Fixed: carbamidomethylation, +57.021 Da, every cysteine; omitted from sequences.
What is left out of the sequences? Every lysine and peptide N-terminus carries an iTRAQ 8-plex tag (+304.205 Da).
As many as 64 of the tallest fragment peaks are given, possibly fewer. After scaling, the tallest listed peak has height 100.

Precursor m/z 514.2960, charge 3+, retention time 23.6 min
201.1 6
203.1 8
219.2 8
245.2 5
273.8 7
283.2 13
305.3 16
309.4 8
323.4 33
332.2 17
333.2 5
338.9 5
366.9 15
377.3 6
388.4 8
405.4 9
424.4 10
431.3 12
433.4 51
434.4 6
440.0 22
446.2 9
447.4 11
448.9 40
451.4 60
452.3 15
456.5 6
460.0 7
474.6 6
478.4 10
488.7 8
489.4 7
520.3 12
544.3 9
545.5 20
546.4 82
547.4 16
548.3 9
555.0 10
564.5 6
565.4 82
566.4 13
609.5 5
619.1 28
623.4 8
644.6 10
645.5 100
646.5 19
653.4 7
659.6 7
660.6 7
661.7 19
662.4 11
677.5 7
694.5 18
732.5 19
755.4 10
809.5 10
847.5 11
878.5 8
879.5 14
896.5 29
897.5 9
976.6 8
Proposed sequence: QLVSDENK 99%
Chemical formula: C52[13C]14H113N17[15N]2O22; Bond coverage: 7 of 7; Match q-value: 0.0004
Fragment ions:
m/z 451.4: y(1)
m/z 565.4: y(2)
m/z 283.2: y(2)(2+)
m/z 694.5: y(3)
m/z 809.5: y(4)
m/z 405.4: y(4)(2+)
m/z 896.5: y(5)
m/z 448.9: y(5)(2+)
m/z 555.0: y(7)(2+)
m/z 433.4: b(1)
m/z 546.4: b(2)
m/z 645.5: b(3)
m/z 323.4: b(3)(2+)
m/z 732.5: b(4)
m/z 366.9: b(4)(2+)
m/z 847.5: b(5)
m/z 424.4: b(5)(2+)
m/z 976.6: b(6)
m/z 677.5: y(3)-NH3
m/z 878.5: y(5)-H2O
m/z 879.5: y(5)-NH3
m/z 452.3: y(1) 13C
m/z 566.4: y(2) 13C
m/z 646.5: b(3) 13C
m/z 897.5: y(5) 13C

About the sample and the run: The sample is from Rattus rattus. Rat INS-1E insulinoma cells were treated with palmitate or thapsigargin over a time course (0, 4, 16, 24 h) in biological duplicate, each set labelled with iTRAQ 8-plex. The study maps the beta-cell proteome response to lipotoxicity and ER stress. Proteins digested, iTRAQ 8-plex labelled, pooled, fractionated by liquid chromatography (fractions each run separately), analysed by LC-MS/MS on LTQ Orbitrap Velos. The sample: material: INS-1E insulinoma cells; strain: INS-1E. Protease: trypsin. For these measurements the instrument was LTQ Orbitrap Velos and fragmentation was done by CID. Low-resolution MS/MS; allow 0.5 m/z on fragment masses.